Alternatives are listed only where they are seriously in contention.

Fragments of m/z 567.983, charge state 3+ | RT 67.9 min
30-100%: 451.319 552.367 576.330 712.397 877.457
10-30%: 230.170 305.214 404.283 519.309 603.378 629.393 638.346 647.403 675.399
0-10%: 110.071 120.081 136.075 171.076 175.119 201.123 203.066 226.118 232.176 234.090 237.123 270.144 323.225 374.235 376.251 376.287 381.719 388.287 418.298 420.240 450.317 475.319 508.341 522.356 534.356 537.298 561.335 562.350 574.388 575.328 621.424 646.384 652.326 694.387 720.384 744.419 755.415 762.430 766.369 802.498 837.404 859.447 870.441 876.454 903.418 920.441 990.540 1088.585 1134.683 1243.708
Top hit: (tmtpro)-VDGVSDIC(cam)TK(tmtpro) (confidence 0.99)
Formula: C60[13C]14H126N14[15N]4O24S; Explained intensity: 66%; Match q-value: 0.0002; Source protein: BOS complex subunit NOMO1 (Nomo1, Q6GQT9); Position in protein: 101-110; Species: Mus musculus; Observed mass: 1700.927 Da; Order taken from the database: none
Peak labels: 203.066 SD internal, 305.214 intact tag, 376.287 a1+, 404.283 b1+, 451.319 y1+, 519.309 b2+, 534.356 y2-H2O+, 552.367 y2+, 576.330 b3+, 647.403 a4+, 675.399 b4+, 694.387 y3-H2O+, 712.397 y3+, 744.419 b5-H2O+, 762.430 b5+, 859.447 b6-H2O+, 877.457 b6+, 990.540 b7+

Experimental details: The sample is from Mus musculus. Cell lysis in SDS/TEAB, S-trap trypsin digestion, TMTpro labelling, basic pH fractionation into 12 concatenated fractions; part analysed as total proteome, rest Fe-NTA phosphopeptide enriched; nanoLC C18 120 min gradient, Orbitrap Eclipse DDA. Experimental condition: material: chondrocytes; extract: total protein (unenriched); fraction: 01. Protease used: trypsin.